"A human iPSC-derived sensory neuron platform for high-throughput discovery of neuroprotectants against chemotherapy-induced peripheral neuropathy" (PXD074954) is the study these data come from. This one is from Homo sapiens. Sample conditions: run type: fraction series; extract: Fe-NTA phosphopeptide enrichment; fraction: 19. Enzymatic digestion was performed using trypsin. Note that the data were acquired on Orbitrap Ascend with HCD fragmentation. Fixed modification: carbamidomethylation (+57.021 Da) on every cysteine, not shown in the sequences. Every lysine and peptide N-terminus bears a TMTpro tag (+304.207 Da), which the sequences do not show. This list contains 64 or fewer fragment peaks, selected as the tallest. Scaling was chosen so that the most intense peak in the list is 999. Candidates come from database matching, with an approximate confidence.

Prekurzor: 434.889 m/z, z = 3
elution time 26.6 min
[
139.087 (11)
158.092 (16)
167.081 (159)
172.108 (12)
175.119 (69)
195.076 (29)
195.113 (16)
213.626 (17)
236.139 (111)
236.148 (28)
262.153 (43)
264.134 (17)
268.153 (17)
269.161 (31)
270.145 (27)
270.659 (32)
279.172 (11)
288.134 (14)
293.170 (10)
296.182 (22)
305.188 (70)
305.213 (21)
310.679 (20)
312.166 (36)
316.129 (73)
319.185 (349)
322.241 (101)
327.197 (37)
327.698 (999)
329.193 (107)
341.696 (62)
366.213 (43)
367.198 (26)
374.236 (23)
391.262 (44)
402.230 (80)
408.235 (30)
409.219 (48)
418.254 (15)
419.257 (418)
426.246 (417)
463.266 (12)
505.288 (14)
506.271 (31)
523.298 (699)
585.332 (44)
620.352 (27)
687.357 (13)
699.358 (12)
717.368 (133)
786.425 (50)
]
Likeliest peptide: NPS(+79.97)PPPPGR
Probability: 99%
Formula: C48[13C]7H89N14[15N]2O18P
Matched intensity: 47%
Cleavages seen: 6 of 8
Neutral mass: 1301.645 Da
Peak annotations:
| m/z | ion |
|---|---|
| 175.119 | y1 |
| 329.193 | y3 |
| 426.246 | y4 |
| 213.626 | y4^2 |
| 523.298 | y5 |
| 262.153 | y5^2 |
| 620.352 | y6 |
| 310.679 | y6^2 |
| 419.257 | b1 |
| 158.092 | y1-NH3 |
| 312.166 | y3-NH3 |
| 408.235 | y4-H2O |
| 409.219 | y4-NH3 |
| 506.271 | y5-NH3 |
| 786.425 | y8-H3PO4 |
| 585.332 | b3-H3PO4 |
| 391.262 | a1 |
| 402.230 | precursor-H3PO4^3 |
| 195.113 | internal PP |
| 305.213 | tag ion |